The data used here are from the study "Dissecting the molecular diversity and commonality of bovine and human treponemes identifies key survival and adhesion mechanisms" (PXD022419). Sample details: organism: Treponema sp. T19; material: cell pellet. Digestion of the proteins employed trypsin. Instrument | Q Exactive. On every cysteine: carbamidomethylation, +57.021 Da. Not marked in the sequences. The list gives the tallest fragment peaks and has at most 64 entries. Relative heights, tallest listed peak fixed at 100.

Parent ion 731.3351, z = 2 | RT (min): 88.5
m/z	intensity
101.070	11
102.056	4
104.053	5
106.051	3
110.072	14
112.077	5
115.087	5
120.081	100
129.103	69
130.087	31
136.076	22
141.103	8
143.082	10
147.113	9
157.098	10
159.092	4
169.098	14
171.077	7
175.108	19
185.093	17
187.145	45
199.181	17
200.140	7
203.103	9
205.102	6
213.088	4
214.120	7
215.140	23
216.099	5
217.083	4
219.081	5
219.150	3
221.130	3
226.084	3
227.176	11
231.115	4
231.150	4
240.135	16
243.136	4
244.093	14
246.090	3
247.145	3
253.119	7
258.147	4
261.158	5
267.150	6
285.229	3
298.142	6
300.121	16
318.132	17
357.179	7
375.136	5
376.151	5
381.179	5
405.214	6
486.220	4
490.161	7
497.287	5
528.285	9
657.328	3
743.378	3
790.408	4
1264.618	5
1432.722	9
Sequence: TTDMNELEKFFS
How sure: 99%
Other possibilities: n/a
Cleavages seen: 6 of 11; Protein match: Thioredoxin-like fold domain-containing protein (HMPREF9195_00896, A0AA87TFA6); Observed mass: 1460.656 Da; Order not fixed by the main ion series: M4-L7, K9-F10
Peak identities: y1 (106.05) | y2 (253.12) | y4 (528.29) | y5 (657.33) | b2 (203.10) | b3 (318.13) | b2-H2O (185.09) | b3-H2O (300.12) | a2 (175.11) | internal-NEL (357.18) | internal-MNE (375.14) | internal-EKF (405.21) | internal-NELE (486.22) | internal-DMNE (490.16) | imm E (102.06) | imm M (104.05) | imm F (120.08)